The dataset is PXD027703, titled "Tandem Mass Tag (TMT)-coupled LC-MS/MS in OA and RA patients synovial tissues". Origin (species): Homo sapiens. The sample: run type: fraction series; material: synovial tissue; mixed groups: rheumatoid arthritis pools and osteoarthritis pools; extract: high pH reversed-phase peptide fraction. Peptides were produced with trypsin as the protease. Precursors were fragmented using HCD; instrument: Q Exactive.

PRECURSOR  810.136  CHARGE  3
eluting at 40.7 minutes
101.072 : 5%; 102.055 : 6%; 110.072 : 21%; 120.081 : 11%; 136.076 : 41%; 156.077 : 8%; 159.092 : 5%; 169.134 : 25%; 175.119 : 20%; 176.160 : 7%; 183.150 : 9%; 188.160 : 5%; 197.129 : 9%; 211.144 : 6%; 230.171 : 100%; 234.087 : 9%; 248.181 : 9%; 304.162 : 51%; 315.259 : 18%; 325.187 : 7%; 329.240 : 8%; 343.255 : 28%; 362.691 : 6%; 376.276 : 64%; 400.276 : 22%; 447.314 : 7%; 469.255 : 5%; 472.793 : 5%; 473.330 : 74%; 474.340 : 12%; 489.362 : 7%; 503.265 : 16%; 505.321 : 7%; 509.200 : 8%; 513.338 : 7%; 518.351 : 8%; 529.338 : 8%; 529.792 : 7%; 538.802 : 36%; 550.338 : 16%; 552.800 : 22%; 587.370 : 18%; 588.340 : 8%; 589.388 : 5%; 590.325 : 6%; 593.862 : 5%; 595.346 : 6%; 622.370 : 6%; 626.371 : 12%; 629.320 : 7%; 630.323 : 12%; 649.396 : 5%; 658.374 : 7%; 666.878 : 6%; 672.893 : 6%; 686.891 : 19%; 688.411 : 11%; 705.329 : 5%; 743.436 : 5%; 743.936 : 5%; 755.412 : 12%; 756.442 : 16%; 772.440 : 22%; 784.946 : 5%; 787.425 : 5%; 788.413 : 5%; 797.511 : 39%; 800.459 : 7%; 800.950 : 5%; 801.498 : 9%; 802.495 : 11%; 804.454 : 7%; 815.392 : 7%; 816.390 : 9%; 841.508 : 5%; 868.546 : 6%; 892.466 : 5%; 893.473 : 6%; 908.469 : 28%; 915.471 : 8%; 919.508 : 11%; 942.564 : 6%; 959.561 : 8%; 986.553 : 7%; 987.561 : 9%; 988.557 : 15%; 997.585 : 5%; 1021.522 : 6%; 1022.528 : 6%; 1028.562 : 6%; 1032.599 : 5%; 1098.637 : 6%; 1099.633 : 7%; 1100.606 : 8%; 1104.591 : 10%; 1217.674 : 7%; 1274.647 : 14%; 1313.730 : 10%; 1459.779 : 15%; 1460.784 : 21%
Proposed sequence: [TMT6plex]-VAPEEH[Oxidation]PVLLTEAPLNPK[TMT6plex] (confidence 0.40); else [TMT6plex]-VAPEEHP[Oxidation]VLLTEAPLNPK[TMT6plex] (confidence 0.35)
The peaks do not settle the modification site.
Peaks accounted for (first sequence):
y1: 376.276
y2: 473.330
y3: 587.370
y5: 797.511
y6: 868.546
y7: 997.585
y8: 1098.637
b1: 329.240
b2: 400.276
b4: 626.371
b5: 755.412
b6: 908.469
b7²⁺: 503.265
b8: 1104.591
b8²⁺: 552.800
b9: 1217.674
prec-NH3³⁺: 804.454
internal PLN: 325.187
internal PEEH[Oxidation]: 509.200
Imm-E: 102.055
Imm-H: 110.072
tag ion: 230.171
y8 iso1: 1099.633